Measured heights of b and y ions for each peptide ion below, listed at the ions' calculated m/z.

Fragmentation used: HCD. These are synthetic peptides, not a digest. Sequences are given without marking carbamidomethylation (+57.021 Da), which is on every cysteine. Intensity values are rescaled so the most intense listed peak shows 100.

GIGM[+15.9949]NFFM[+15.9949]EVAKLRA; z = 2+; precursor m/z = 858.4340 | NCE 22
773.3812 = 100 [y13++]
813.9102 = 44 [b14++]
1080.5870 = 35 [y9+]
558.3722 = 28 [y5+]
246.1561 = 25 [y2+]
359.2401 = 23 [y3+]
487.3351 = 17 [y4+]
933.5186 = 15 [y8+]
1227.6554 = 15 [y10+]
671.3528 = 13 [y11++]
375.1697 = 11 [b4+]
657.4406 = 11 [y6+]
744.8705 = 11 [y12++]
829.9233 = 11 [y14++]
786.4832 = 10 [y7+]
636.2810 = 9 [b6+]
1158.4958 = 9 [b10+]
1341.6984 = 9 [y11+]
1229.5330 = 8 [b11+]
783.3494 = 6 [b7+]
228.1343 = 5 [b3+]

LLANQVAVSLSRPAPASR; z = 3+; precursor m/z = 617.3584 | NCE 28
812.4499 = 100 [y16++]
606.3464 = 38 [y12++]
655.8806 = 33 [y13++]
776.9313 = 32 [y15++]
719.9099 = 19 [y14++]
227.1754 = 15 [b2+]
868.9919 = 9 [y17++]
521.2936 = 7 [y10++]
570.8278 = 7 [y11++]
298.2125 = 3 [b3+]
412.2554 = 2 [b4+]
540.3140 = 2 [b5+]
598.3307 = 2 [y6+]

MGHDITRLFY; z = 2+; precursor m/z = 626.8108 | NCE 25
532.7798 = 100 [y8++]
536.2739 = 58 [b9++]
927.4935 = 38 [y7+]
561.2905 = 27 [y9++]
462.7396 = 20 [b8++]
326.1281 = 19 [b3+]
699.3824 = 18 [y5+]
812.4665 = 15 [y6+]
924.4720 = 12 [b8+]
441.1551 = 11 [b4+]
554.2391 = 8 [b5+]
329.1496 = 7 [y2+]
406.1976 = 6 [b7++]
1071.5404 = 6 [b9+]
182.0812 = 5 [y1+]
442.2336 = 5 [y3+]
598.3348 = 5 [y4+]
1121.5739 = 5 [y9+]
811.3879 = 4 [b7+]
1064.5524 = 3 [y8+]
655.2868 = 2 [b6+]